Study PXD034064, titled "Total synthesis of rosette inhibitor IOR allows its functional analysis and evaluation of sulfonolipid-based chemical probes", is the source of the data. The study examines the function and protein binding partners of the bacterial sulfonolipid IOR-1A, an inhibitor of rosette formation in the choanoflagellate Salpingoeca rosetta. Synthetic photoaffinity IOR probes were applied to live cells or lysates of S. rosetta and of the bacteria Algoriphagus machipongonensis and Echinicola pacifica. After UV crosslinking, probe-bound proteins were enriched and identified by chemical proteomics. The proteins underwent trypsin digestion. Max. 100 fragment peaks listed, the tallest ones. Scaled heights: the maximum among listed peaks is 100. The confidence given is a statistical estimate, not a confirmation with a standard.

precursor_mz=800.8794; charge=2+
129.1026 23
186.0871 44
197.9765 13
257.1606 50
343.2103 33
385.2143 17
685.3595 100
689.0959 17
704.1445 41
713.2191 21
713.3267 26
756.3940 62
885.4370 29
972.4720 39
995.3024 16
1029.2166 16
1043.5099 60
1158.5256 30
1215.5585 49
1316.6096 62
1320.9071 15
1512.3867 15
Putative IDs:
  AGGVTGDASEAPSSAPAR (prob. 0.99)
Modified residues: none
Elemental formula: C64H105N21O27
Calculated mass: 1599.7489 Da
Share of listed intensity explained: 65%
Bond coverage: 10 of 17
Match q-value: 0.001
Stretches of unproven order: A1-G3, P12-A15, P16-R18
Matched peaks: 186.0871 -> b3 | 343.2103 -> y3 | 685.3595 -> y7 | 756.3940 -> y8 | 885.4370 -> y9 | 972.4720 -> y10 | 1043.5099 -> y11 | 1158.5256 -> y12 | 1215.5585 -> y13 | 1316.6096 -> y14